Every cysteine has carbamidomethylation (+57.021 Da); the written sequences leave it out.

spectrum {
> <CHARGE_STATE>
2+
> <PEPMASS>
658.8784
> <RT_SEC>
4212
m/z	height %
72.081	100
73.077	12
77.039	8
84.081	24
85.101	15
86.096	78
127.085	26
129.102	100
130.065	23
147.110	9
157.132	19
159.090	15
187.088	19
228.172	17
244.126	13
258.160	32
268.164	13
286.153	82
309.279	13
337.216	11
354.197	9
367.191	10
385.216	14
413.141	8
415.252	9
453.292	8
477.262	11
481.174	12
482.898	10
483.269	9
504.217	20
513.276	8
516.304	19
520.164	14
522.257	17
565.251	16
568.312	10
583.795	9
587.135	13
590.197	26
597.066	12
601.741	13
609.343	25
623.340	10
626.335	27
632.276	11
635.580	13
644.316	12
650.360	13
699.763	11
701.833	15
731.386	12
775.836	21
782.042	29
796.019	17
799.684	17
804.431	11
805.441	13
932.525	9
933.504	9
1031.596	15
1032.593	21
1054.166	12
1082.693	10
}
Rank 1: VWVKPWLNFK 99%
Modified residues: none
Calculated monoisotopic mass: 1315.7441 Da
Precursor error: -1.4 ppm
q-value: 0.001
Protein match: Cysteine proteinase inhibitor (L484_024003, W9RNY7)
Neutral mass: 1315.742 Da
Stretches of unproven order: W6-F9
Identified fragments: 147.11 y1 +K, 354.20 y5(2+), 804.43 y6 +P, 932.53 y7 +K, 1031.60 y8 +V, 516.30 y8(2+), 609.34 y9(2+) +W, 286.15 b2 +VW, 385.22 b3 +V, 129.10 y1-H2O, 258.16 a2, 650.36 p-NH3(2+), 72.08 immonium V, 84.08 immonium K-NH3, 86.10 immonium L/I, 159.09 immonium W

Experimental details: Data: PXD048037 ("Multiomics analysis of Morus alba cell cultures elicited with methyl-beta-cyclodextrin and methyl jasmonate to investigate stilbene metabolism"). The sample under study is from Morus alba. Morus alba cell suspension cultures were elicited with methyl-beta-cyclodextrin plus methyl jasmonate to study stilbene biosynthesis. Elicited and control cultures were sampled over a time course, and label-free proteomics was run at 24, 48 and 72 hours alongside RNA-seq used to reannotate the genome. Conditions of this sample: material: suspension culture cells; extract: total protein, phenol extraction, tryptic digest; time: 72 h. Proteolytic enzyme: trypsin. Mass spectrometer: 6550 iFunnel Q-TOF LC/MS. Fragmentation method: CID.